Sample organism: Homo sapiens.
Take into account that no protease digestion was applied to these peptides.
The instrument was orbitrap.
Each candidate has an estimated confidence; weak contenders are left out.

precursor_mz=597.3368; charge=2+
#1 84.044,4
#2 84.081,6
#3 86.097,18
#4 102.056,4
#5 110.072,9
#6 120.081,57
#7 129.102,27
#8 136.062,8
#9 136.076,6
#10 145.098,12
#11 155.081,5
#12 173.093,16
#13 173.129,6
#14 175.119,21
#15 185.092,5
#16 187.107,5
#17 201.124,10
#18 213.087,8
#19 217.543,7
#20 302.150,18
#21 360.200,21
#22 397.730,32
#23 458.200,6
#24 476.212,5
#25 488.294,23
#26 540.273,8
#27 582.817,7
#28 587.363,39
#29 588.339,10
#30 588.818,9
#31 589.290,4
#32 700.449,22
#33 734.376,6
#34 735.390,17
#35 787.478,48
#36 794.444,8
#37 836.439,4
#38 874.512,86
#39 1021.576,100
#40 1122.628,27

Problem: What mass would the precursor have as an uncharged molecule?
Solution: Result 1192.659 Da; calc: (m/z − 1.00728) × 2.

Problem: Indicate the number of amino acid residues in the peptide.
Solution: It contains 11 residues.

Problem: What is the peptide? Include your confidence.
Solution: ATFSSIVKGQR
Confidence: very strong, 99%

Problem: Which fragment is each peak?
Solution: 175.119 [y1]; 360.200 [y3]; 488.294 [y4]; 587.363 [y5]; 700.449 [y6]; 787.478 [y7]; 874.512 [y8]; 1021.576 [y9]; 1122.628 [y10]; 173.093 [b2]; 155.081 [b2-H2O]; 302.150 [b3-H2O]; 476.212 [b5-H2O]; 145.098 [a2]; 588.818 [parent-NH3^2+]; 173.129 [internal SI-CO]; 201.124 [internal SI]; 84.044 [immonium Q-NH3]; 84.081 [immonium K-NH3]; 86.097 [immonium L/I]; 120.081 [immonium F]